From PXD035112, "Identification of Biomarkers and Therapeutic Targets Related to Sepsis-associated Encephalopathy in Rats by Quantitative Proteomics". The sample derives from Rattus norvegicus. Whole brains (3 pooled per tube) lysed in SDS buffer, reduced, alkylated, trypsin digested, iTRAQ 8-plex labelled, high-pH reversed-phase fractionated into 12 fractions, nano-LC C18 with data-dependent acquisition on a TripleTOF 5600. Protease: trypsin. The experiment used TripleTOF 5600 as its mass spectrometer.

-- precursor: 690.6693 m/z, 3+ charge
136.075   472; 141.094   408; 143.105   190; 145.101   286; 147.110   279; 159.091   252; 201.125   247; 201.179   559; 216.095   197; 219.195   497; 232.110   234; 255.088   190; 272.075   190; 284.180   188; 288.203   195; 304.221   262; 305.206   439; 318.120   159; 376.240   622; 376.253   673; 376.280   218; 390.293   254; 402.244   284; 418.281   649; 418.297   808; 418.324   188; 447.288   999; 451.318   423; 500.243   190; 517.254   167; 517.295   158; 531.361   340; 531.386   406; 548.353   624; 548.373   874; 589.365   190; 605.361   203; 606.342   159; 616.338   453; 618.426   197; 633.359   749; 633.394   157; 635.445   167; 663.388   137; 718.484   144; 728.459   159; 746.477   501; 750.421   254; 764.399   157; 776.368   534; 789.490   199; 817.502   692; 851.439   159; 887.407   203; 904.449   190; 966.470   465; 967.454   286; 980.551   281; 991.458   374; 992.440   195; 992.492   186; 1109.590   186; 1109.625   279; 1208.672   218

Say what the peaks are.
imm W = 159.091 | y2 = 288.203 | b1 = 376.253 | y3 = 402.244 | b2 = 447.288 | y4-NH3 = 500.243 | a3 = 605.361 | y5 = 616.338 | b3 = 633.359 | b4 = 764.399 | y6 = 776.368 | b5 = 851.439 | y7-NH3 = 887.407 | b6 = 966.470 | y8 = 991.458

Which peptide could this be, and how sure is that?
[iTRAQ8plex]-AAWMSDISQC[Carbamidomethyl]VDNIR
Est. probability: 99%
Not ruled out: none